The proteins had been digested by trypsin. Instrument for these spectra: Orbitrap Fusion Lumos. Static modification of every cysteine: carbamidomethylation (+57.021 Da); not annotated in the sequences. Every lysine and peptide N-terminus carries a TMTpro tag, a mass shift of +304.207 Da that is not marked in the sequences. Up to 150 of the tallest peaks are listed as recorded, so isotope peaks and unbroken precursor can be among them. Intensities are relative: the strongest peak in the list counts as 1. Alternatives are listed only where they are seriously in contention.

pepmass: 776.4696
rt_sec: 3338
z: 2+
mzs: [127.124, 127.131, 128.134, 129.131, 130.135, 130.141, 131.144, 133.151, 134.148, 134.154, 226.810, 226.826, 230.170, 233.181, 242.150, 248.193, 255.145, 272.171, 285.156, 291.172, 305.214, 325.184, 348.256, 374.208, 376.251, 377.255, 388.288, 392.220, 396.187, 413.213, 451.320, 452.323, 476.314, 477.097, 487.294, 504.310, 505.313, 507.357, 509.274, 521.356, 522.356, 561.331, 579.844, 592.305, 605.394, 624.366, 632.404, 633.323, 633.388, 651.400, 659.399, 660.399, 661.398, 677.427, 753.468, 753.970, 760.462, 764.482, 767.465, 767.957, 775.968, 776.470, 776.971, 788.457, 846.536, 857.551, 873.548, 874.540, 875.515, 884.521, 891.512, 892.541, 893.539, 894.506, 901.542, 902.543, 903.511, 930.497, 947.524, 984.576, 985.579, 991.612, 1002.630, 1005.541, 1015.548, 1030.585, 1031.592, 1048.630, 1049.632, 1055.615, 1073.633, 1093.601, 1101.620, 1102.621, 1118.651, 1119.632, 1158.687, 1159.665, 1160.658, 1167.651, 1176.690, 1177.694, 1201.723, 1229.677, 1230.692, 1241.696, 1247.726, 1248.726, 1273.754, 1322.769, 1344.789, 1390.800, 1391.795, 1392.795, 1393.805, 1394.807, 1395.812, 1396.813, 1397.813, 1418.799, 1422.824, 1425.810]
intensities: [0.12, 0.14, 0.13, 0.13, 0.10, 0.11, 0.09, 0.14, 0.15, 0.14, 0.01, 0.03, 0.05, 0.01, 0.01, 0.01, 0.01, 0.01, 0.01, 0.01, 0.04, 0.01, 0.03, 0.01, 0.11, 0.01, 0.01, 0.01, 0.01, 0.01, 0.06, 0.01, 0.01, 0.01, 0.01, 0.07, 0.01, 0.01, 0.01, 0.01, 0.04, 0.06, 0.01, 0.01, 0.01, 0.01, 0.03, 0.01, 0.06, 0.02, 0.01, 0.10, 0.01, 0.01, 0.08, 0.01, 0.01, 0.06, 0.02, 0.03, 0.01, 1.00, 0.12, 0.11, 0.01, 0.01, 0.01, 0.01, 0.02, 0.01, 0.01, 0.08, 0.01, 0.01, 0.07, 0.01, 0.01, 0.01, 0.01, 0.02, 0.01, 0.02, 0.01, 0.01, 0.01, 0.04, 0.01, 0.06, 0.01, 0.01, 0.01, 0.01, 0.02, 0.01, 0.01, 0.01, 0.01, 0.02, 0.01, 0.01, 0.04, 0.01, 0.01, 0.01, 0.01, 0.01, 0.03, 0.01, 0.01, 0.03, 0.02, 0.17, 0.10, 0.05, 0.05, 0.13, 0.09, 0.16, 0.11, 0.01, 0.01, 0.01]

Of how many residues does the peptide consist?
The peptide has 9 residues.

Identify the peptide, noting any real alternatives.
AQGVQLT(fo)AK (confidence 90%)

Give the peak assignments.
451.320 -> y1 | 522.356 -> y2 | 651.400 -> y3 | 764.482 -> y4 | 892.541 -> y5 | 991.612 -> y6 | 1048.630 -> y7 | 1176.690 -> y8 | 376.251 -> b1 | 504.310 -> b2 | 561.331 -> b3 | 660.399 -> b4 | 788.457 -> b5 | 901.542 -> b6 | 1030.585 -> b7 | 1101.620 -> b8 | 633.388 -> y3-18 | 875.515 -> y5-17 | 1158.687 -> y8-18 | 1159.665 -> y8-17 | 579.844 -> y8-18^2 | 884.521 -> b6-17 | 348.256 -> a1 | 476.314 -> a2 | 632.404 -> a4 | 760.462 -> a5 | 873.548 -> a6 | 1073.633 -> a8 | 767.465 -> precursor-18^2 | 767.957 -> precursor-17^2 | 776.470 -> precursor^2 | 242.150 -> internal-QL | 285.156 -> internal-QGV | 413.213 -> internal-QGVQ | 305.214 -> intact tag | 127.124 -> tag reporter | 127.131 -> tag reporter | 128.134 -> tag reporter | 129.131 -> tag reporter | 130.135 -> tag reporter | 130.141 -> tag reporter | 131.144 -> tag reporter | 133.151 -> tag reporter | 134.148 -> tag reporter | 134.154 -> tag reporter | 377.255 -> b1 13C | 452.323 -> y1 13C | 505.313 -> b2 13C | 661.398 -> b4 13C | 776.971 -> precursor^2 13C | 893.539 -> y5 13C | 902.543 -> b6 13C | 1031.592 -> b7 13C | 1049.632 -> y7 13C | 1102.621 -> b8 13C | 1177.694 -> y8 13C

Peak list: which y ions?
y1, y2, y3, y4, y5, y6, y7 and y8.

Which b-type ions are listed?
b1, b2, b3, b4, b5, b6, b7 and b8.

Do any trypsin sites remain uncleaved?
Missed sites: 0.